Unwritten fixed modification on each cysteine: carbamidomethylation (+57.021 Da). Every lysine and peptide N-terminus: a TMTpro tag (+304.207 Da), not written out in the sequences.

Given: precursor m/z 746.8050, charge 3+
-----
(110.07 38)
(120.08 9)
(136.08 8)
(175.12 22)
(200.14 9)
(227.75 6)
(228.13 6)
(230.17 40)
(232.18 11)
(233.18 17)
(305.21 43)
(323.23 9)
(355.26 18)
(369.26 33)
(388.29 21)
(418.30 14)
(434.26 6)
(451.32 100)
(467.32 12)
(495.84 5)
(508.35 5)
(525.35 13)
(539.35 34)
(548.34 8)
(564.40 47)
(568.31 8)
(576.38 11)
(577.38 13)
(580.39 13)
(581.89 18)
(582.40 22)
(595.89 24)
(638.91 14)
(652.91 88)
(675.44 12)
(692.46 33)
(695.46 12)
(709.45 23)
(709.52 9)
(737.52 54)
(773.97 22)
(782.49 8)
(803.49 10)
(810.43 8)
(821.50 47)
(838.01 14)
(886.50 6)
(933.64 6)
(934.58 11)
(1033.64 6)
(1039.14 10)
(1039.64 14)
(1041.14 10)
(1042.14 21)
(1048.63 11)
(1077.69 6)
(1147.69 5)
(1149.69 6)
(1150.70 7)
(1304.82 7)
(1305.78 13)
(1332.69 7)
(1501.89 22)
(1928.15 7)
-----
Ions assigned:
- 451.32: y1
- 564.40: y2
- 692.46: y3
- 821.50: y4
- 934.58: y5
- 1048.63: y6
- 1501.89: y11
- 737.52: b1
- 369.26: b1++
- 933.64: b3
- 467.32: b3++
- 495.84: b4++
- 1077.69: b5
- 539.35: b5++
- 595.89: b6++
- 1304.82: b7
- 652.91: b7++
- 709.45: b8++
- 773.97: b9++
- 838.01: b10++
- 675.44: y3-NH3
- 803.49: y4-H2O
- 709.52: a1
- 200.14: int(LN-CO)
- 228.13: int(LN)
- 568.31: int(PVGSLN)
- 305.21: intact tag
Candidate sequences:
* KPVGSLNIEQLK: 99%
Formula: C83[13C]21H179N19[15N]6O27
Calculated mass: 2237.3929 Da
Precursor error: +0.1 ppm
Matched intensity: 59%
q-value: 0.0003
Species: Homo sapiens
Order taken from the database: P2-V3

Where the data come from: Source species: Homo sapiens. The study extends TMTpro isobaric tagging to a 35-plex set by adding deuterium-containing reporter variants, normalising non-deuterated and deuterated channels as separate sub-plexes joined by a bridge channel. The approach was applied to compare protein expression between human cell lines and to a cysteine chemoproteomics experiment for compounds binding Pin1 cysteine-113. Sample conditions: material: cells. Proteins were proteolysed with trypsin. Fragmentation used: HCD.